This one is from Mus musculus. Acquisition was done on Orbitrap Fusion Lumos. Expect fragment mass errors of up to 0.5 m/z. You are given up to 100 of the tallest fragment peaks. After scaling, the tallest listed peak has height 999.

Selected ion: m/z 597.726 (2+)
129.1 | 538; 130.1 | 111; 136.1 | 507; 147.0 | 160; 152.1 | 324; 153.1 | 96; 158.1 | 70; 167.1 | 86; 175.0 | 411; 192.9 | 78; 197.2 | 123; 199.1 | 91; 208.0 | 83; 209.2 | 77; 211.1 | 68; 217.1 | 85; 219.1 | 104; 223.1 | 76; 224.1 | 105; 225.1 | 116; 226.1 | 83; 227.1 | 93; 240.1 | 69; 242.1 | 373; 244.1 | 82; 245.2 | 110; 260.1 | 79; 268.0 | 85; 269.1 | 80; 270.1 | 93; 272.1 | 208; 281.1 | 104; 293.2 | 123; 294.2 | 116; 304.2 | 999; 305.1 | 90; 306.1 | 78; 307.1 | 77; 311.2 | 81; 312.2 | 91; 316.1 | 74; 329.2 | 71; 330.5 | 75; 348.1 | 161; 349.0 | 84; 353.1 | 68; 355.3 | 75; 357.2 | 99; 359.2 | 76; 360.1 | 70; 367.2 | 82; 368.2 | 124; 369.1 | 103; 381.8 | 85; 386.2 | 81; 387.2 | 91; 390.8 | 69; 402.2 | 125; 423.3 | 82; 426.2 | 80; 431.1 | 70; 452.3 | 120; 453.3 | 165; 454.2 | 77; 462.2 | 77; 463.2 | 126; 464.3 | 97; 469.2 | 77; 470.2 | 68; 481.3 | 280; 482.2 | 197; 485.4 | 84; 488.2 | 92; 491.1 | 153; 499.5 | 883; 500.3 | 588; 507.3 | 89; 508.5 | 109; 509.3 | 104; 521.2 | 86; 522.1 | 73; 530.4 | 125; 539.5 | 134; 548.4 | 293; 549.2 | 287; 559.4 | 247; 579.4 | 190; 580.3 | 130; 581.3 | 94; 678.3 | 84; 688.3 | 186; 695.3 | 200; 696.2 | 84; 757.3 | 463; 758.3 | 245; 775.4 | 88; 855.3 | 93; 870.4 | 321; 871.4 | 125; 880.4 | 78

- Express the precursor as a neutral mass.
  From (m/z − 1.00728) × 2 we get 1193.437 Da.

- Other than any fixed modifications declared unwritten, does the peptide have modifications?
  Yes, namely phosphorylation on S3 and phosphorylation on S6.

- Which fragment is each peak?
  158.1 = y1-NH3; 175.0 = y1; 224.1 = b2-H2O; 225.1 = b2-NH3; 242.1 = b2; 304.2 = y2; 311.2 = b3-H3PO4; 329.2 = y5++; 488.2 = y4-H3PO4; 521.2 = b4-NH3; 678.3 = b6-H3PO4; 688.3 = y6-H3PO4; 855.3 = y7-H3PO4

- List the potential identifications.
  KLS(ph)EAS(ph)DER (99%)

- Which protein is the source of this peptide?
  Protein FAM91A1 (Fam91a1, Q3UVG3), residues 669 to 677.

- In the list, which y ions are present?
  y1, y2 and y5.

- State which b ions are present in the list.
  b2.